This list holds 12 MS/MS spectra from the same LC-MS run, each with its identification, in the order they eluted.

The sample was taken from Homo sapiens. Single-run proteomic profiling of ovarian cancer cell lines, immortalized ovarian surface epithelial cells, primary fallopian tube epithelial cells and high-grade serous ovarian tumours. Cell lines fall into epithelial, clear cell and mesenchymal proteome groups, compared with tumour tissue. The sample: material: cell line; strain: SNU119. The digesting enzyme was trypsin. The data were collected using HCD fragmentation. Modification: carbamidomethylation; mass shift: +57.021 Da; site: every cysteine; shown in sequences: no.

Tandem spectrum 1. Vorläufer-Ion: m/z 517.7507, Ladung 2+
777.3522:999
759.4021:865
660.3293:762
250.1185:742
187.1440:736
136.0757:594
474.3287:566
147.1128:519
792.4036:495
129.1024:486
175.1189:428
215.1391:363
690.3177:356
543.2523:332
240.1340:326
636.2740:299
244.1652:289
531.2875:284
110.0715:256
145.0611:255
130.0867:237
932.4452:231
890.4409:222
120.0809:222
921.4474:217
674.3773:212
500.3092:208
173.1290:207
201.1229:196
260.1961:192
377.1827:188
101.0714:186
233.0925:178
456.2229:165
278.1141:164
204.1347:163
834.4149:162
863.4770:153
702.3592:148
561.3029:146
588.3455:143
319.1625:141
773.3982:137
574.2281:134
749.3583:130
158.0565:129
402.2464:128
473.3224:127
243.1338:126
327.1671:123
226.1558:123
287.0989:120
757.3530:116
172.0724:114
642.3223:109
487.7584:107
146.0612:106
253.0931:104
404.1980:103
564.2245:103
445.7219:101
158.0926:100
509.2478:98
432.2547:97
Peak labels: 147.1128: y1 +K, 204.1347: y2 +G, 319.1625: y3 +D, 456.2229: y4 +H, 543.2523: y5 +S, 690.3177: y6 +F, 777.3522: y7 +S, 890.4409: y8 +L, 445.7219: y8^2, 145.0611: b1 +(+43.01)-T, 129.1024: y1-18, 130.0867: y1-17, 240.1340: b2-18, 327.1671: b3-18, 110.0715: imm(H), 120.0809: imm(F)
Best match: (+43.01)-TLSFSHDGK
Confidence in the match: 99%

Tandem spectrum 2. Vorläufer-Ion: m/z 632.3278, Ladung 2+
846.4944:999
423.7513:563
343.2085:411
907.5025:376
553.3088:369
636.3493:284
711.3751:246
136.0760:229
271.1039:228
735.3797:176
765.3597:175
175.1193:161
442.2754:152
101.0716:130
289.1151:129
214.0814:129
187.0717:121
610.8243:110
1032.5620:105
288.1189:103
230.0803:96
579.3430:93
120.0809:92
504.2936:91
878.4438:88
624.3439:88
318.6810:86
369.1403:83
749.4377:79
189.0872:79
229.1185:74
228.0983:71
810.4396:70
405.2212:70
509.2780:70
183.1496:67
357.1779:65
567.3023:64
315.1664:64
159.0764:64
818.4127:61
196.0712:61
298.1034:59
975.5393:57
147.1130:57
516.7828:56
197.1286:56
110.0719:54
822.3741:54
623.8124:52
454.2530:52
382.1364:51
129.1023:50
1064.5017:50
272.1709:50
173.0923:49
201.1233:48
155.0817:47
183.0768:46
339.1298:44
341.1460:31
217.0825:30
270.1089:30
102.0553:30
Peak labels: 175.1193: y1 +R, 343.2085: y3 +PA, 442.2754: y4 +V, 579.3430: y5 +H, 636.3493: y6 +G, 318.6810: y6^2, 749.4377: y7 +L, 846.4944: y8 +P, 423.7513: y8^2, 975.5393: y9 +E, 1032.5620: y10 +G, 516.7828: y10^2, 567.3023: y11^2 +T, 289.1151: b3 +(+43.01)-STG, 822.3741: b8, 214.0814: b2-18, 271.1039: b3-18, 623.8124: precursor-17^2, 159.0764: int TG, 187.0717: int GE, 197.1286: int VP, 270.1089: int TGE-18, 288.1189: int TGE, 405.2212: int PLGH, 504.2936: int PLGHV, 102.0553: imm(E), 110.0719: imm(H)
Best match: (+43.01)-STGEPLGHVPAR
Confidence in the match: 99%

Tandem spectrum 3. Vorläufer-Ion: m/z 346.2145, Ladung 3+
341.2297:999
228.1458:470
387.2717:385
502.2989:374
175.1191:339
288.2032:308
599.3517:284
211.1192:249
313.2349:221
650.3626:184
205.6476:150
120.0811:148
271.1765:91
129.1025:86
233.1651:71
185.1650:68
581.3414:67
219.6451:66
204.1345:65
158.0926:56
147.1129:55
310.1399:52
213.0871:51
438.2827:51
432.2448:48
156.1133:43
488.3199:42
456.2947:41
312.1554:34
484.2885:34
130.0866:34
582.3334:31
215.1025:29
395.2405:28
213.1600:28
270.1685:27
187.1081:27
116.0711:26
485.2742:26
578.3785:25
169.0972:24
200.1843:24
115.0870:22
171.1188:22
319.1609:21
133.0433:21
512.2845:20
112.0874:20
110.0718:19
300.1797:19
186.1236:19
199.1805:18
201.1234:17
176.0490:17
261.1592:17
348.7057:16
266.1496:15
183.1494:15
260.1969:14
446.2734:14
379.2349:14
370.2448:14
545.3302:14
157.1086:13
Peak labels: 175.1191: y1 +R, 288.2032: y2 +L, 387.2717: y3 +V, 502.2989: y4 +D, 599.3517: y5 +P, 300.1797: y5^2, 348.7057: y6^2 +P, 228.1458: b2 +AR, 341.2297: b3 +L, 171.1188: b3^2, 438.2827: b4 +P, 219.6451: b4^2, 650.3626: b6 +PD, 157.1086: y1-18, 158.0926: y1-17, 271.1765: y2-17, 370.2448: y3-17, 484.2885: y4-18, 485.2742: y4-17, 581.3414: y5-18, 211.1192: b2-17, 313.2349: a3, 185.1650: int VL-28, 187.1081: int DV-28, 213.0871: int PD, 213.1600: int VL, 215.1025: int DV, 310.1399: int PPD, 312.1554: int PDV, 112.0874: imm(R-17)
Best match: ARLPPDVLR
Confidence in the match: 99%

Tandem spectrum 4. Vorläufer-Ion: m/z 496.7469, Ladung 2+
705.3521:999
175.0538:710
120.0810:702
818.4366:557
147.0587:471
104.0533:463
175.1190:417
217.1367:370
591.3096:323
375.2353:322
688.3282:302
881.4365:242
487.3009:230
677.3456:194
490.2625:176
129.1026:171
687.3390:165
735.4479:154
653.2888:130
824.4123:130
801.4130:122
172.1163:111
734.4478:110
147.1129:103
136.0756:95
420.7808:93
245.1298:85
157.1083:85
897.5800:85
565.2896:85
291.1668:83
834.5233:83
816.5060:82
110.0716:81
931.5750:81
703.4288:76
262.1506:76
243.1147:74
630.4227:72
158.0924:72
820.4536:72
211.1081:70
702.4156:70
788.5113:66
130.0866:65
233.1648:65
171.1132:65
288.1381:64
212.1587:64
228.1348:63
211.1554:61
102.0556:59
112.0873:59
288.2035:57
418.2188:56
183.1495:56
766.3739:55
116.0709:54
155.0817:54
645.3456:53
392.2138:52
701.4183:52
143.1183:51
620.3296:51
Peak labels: 175.1190: y1 +R, 262.1506: y2 +S, 375.2353: y3 +L, 490.2625: y4 +D, 591.3096: y5 +T, 705.3521: y6 +N, 818.4366: y7 +I, 175.0538: b1 +(+43.01)-M, 288.1381: b2 +I, 157.1083: y1-18, 158.0924: y1-17, 687.3390: y6-18, 688.3282: y6-17, 801.4130: y7-17, 147.0587: a1, 228.1348: int IN, 104.0533: imm(M), 112.0873: imm(R-17)
Best match: (+43.01)-MINTDLSR
Confidence in the match: 99%

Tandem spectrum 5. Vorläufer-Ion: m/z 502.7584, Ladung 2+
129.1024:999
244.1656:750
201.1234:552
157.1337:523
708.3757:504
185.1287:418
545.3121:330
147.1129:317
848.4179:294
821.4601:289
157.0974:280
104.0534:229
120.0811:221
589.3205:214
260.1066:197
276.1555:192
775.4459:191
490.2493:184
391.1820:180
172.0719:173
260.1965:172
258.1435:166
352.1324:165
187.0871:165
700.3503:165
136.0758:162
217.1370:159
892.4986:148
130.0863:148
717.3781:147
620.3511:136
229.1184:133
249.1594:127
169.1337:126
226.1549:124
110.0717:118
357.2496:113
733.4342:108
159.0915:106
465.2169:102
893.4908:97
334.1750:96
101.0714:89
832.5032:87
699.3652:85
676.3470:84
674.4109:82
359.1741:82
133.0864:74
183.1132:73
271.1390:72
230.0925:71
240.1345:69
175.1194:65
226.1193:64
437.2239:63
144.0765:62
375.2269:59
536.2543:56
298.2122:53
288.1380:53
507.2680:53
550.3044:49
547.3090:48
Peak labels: 147.1129: y1 +K, 276.1555: y2 +E, 391.1820: y3 +D, 490.2493: y4 +V, 589.3205: y5 +V, 717.3781: y6 +Q, 848.4179: y7 +M, 157.0974: b1 +(+43.01)-I, 288.1380: b2 +M, 130.0863: y1-17, 258.1435: y2-18, 699.3652: y6-18, 700.3503: y6-17, 129.1024: a1, 359.1741: int MQV, 101.0714: imm(Q), 104.0534: imm(M)
Best match: (+43.01)-IMQVVDEK
Confidence in the match: 99%

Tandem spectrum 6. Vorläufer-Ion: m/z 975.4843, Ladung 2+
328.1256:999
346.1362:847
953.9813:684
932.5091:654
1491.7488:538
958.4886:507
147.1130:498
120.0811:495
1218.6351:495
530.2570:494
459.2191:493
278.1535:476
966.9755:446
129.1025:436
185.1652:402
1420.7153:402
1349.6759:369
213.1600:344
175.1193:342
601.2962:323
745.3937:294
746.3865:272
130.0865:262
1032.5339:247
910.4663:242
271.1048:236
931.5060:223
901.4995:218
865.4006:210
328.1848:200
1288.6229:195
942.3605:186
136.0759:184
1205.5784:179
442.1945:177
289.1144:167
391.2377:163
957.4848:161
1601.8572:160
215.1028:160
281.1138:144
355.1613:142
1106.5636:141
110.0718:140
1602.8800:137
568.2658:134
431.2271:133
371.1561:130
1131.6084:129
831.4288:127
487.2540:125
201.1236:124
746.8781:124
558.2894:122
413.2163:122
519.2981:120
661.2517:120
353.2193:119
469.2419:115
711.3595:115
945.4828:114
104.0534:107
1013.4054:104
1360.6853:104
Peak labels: 147.1130: y1 +K, 278.1535: y2 +M, 391.2377: y3 +I, 519.2981: y4 +Q, 745.3937: y6 +PE, 901.4995: y7 +R, 1032.5339: y8 +M, 1131.6084: y9 +V, 1218.6351: y10 +S, 1349.6759: y11 +M, 1420.7153: y12 +A, 1491.7488: y13 +A, 831.4288: y15^2 +GI, 910.4663: y17^2 +GT, 289.1144: b3 +(+43.01)-SGT, 346.1362: b4 +G, 459.2191: b5 +I, 530.2570: b6 +A, 601.2962: b7 +A, 1205.5784: b12, 129.1025: y1-18, 130.0865: y1-17, 271.1048: b3-18, 328.1256: b4-18, 431.2271: a5, 966.9755: precursor-17^2, 355.1613: int PEQ, 104.0534: imm(M)
Best match: (+43.01)-SGTGIAAMSVMRPEQIMK
Confidence in the match: 99%

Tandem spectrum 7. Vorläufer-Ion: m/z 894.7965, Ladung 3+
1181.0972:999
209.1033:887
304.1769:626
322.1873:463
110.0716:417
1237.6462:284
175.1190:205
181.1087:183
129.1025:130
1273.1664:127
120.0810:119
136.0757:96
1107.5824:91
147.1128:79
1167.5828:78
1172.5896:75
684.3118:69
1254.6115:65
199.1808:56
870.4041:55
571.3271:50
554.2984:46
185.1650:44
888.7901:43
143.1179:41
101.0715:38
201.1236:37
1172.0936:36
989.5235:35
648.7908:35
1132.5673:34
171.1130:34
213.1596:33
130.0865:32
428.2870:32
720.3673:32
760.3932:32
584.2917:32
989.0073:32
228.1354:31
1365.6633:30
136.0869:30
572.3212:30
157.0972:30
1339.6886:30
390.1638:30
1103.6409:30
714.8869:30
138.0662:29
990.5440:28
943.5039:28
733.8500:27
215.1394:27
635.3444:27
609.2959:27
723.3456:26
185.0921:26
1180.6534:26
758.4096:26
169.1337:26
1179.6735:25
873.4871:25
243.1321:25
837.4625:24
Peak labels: 175.1190: y1 +R, 609.2959: y5, 723.3456: y6 +N, 870.4041: y7 +F, 1167.5828: y10 +PSI, 584.2917: y10^2, 1254.6115: y11 +S, 989.0073: y18^2, 1132.5673: y21^2 +SAE, 1181.0972: y22^2 +P, 1237.6462: y23^2 +I, 1273.1664: y24^2 +A, 209.1033: b2 +HA, 322.1873: b3 +I, 714.8869: b14^2, 758.4096: b15^2 +S, 1365.6633: y12-18, 1172.0936: y22-18^2, 1172.5896: y22-17^2, 304.1769: b3-18, 181.1087: a2, 888.7901: precursor-18^3, 143.1179: int GL-28, 157.0972: int PS-28, 171.1130: int GL, 185.0921: int PS, 201.1236: int SI, 215.1394: int LE-28, 243.1321: int LE, 110.0716: imm(H), 120.0810: imm(F)
Best match: HAIPSAERGPGLLESPSIFNFTADR
Confidence in the match: 90%

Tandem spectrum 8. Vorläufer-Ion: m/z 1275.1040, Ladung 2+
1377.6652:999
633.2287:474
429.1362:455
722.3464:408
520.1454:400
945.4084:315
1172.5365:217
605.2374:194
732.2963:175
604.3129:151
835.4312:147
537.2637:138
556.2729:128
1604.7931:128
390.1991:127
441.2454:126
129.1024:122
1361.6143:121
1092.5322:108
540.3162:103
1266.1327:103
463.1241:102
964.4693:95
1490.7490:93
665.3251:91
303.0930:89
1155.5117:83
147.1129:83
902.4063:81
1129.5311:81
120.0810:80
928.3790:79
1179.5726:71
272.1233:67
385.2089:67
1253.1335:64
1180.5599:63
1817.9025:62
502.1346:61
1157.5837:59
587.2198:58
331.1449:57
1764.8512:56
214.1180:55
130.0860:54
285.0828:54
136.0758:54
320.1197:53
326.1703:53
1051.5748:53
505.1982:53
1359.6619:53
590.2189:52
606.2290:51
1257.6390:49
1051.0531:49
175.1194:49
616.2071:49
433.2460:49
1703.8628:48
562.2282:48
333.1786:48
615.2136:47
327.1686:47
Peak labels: 147.1129: y1 +K, 333.1786: y3 +GE, 390.1991: y4 +G, 537.2637: y5 +F, 665.3251: y7 +GA, 722.3464: y8 +G, 835.4312: y9 +I, 964.4693: y10 +E, 1092.5322: y12 +GA, 1179.5726: y13 +S, 1377.6652: y15 +PT, 1490.7490: y16 +I, 1604.7931: y17 +N, 1703.8628: y18 +V, 1817.9025: y19 +N, 303.0930: b3 +(+43.01)-GSD, 463.1241: b4 +C, 520.1454: b5 +G, 633.2287: b6 +I, 732.2963: b7 +V, 945.4084: b9 +NV, 1172.5365: b11 +NI, 129.1024: y1-18, 130.0860: y1-17, 1359.6619: y15-18, 285.0828: b3-18, 502.1346: b5-18, 615.2136: b6-18, 928.3790: b9-17, 1155.5117: b11-17, 605.2374: a6, 214.1180: int VN, 331.1449: int CGI, 441.2454: int NVNI, 120.0810: imm(F)
Best match: (+43.01)-GSDCGIVNVNIPTSGAEIGGAFGGEK
Confidence in the match: 99%

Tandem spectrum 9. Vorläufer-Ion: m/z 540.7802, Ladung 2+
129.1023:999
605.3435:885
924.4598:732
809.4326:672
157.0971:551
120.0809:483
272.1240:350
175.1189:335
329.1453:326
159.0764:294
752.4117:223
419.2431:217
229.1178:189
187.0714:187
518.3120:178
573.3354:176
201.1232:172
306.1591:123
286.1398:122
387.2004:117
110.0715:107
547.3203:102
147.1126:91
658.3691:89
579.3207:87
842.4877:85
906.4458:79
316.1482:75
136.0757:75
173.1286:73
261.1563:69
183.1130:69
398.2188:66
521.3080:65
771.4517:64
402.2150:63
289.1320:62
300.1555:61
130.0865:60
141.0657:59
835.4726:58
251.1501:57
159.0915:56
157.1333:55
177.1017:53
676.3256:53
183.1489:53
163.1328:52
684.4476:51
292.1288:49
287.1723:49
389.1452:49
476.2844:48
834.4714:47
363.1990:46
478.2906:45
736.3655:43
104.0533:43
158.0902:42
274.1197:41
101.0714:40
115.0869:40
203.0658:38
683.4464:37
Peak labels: 175.1189: y1 +R, 306.1591: y2 +M, 419.2431: y3 +L, 518.3120: y4 +V, 605.3435: y5 +S, 752.4117: y6 +F, 809.4326: y7 +G, 924.4598: y8 +D, 157.0971: b1 +(+43.01)-L, 272.1240: b2 +D, 329.1453: b3 +G, 906.4458: b8, 158.0902: y1-17, 289.1320: y2-17, 402.2150: y3-17, 129.1023: a1, 274.1197: int GFS-18, 292.1288: int GFS, 104.0533: imm(M), 120.0809: imm(F)
Best match: (+43.01)-LDGFSVLMR
Confidence in the match: 99%

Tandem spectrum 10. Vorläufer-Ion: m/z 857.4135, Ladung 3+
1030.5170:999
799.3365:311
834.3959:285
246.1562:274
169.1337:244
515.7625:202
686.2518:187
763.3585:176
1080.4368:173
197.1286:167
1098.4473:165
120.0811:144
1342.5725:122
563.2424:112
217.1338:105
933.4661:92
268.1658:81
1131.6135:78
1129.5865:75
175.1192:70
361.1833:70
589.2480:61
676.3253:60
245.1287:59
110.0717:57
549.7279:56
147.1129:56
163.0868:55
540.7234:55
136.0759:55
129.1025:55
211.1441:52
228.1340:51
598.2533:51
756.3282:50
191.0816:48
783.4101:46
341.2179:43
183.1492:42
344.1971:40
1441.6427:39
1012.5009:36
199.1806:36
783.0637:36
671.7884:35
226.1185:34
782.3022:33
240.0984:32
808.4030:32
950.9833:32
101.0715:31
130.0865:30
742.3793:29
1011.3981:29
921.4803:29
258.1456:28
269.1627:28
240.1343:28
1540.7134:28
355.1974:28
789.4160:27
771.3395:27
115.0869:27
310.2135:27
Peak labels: 175.1192: y1 +R, 246.1562: y2 +A, 361.1833: y3 +D, 563.2424: y5 +SD, 676.3253: y6 +L, 763.3585: y7 +S, 834.3959: y8 +A, 933.4661: y9 +V, 1030.5170: y10 +P, 515.7625: y10^2, 1129.5865: y11 +V, 191.0816: b1 +(+43.01)-F, 686.2518: b5, 799.3365: b6 +I, 1098.4473: b9 +PDS, 549.7279: b9^2, 598.2533: b10^2 +P, 1342.5725: b11 +F, 671.7884: b11^2, 1441.6427: b12 +V, 1540.7134: b13 +V, 1012.5009: y10-18, 1080.4368: b9-18, 540.7234: b9-18^2, 589.2480: b10-18^2, 163.0868: a1, 771.3395: a6, 169.1337: int VP-28, 183.1492: int IP-28, 197.1286: int VP, 211.1441: int IP, 217.1338: int PF-28, 240.1343: int VAS-18, 245.1287: int PF, 258.1456: int VAS, 268.1658: int PVA, 344.1971: int PFV, 355.1974: int PVAS, 110.0717: imm(H), 120.0811: imm(F)
Best match: (+43.01)-FNDEHIPDSPFVVPVASLSDDAR
Confidence in the match: 99%

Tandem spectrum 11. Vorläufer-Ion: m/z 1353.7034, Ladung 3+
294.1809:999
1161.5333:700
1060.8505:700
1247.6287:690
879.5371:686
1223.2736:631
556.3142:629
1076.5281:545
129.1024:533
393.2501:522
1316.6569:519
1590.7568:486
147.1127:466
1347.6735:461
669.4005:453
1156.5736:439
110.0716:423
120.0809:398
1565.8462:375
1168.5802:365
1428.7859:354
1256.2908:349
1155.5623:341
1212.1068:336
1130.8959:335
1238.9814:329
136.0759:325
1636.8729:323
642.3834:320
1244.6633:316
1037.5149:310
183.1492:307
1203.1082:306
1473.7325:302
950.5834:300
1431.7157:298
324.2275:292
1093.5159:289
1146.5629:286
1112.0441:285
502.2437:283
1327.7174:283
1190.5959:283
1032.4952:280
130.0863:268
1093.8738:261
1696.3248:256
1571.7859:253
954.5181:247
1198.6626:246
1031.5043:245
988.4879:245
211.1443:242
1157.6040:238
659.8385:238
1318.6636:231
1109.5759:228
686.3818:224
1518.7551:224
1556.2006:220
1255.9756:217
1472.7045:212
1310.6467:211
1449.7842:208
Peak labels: 147.1127: y1 +K, 294.1809: y2 +F, 393.2501: y3 +V, 556.3142: y4 +Y, 669.4005: y5 +L, 879.5371: y7 +PI, 950.5834: y8 +A, 1327.7174: y11 +ETF, 1428.7859: y12 +T, 1565.8462: y13 +H, 1636.8729: y14 +A, 954.5181: y17^2 +ASI, 1244.6633: y23^2, 1449.7842: y27^2, 502.2437: b4, 1032.4952: b9, 1161.5333: b10 +E, 1472.7045: b13 +PTI, 1571.7859: b14 +V, 1076.5281: b20^2, 1112.0441: b21^2 +A, 1155.5623: b22^2 +S, 1212.1068: b23^2 +I, 1247.6287: b24^2 +A, 1590.7568: b30^2, 129.1024: y1-18, 130.0863: y1-17, 1146.5629: b22-18^2, 1203.1082: b23-18^2, 1347.6735: precursor-18^3, 183.1492: int PI-28, 211.1443: int PI, 324.2275: int PIL, 110.0716: imm(H), 120.0809: imm(F), 136.0759: imm(Y)
Best match: VMDRPGNYVEPTIVTGLGHDASIAHTETFAPILYVFK
Confidence in the match: 99%

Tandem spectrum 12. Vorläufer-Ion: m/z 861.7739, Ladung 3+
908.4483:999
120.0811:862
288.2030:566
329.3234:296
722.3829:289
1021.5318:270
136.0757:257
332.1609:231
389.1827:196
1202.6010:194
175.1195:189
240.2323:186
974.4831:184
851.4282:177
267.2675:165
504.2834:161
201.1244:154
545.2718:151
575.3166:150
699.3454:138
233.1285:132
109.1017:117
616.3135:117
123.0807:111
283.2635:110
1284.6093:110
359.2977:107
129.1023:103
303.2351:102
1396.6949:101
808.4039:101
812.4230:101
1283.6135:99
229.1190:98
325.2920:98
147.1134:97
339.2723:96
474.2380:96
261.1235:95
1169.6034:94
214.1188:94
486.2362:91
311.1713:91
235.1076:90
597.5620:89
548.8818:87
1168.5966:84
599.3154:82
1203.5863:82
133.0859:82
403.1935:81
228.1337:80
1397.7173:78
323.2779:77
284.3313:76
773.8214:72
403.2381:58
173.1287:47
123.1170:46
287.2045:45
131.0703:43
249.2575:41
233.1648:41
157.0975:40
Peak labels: 175.1195: y1 +R, 288.2030: y2 +I, 504.2834: y4 +TD, 575.3166: y5 +A, 722.3829: y6 +F, 851.4282: y7 +E, 908.4483: y8 +G, 1021.5318: y9 +L, 1168.5966: y10 +F, 1283.6135: y11 +D, 1396.6949: y12 +L, 214.1188: b2 +(+43.01)-GL, 311.1713: b3 +P, 474.2380: b4 +Y, 545.2718: b5 +A, 616.3135: b6 +A, 699.3454: b7-18, 812.4230: b8-18, 201.1244: int DI-28, 229.1190: int DI, 233.1285: int PY-28, 235.1076: int YA, 261.1235: int PY, 332.1609: int PYA, 120.0811: imm(F), 136.0757: imm(Y), 1169.6034: y10 M+1, 1284.6093: y11 M+1
Best match: (+43.01)-GLPYAATIEDILDFLGEFATDIR
Confidence in the match: 99%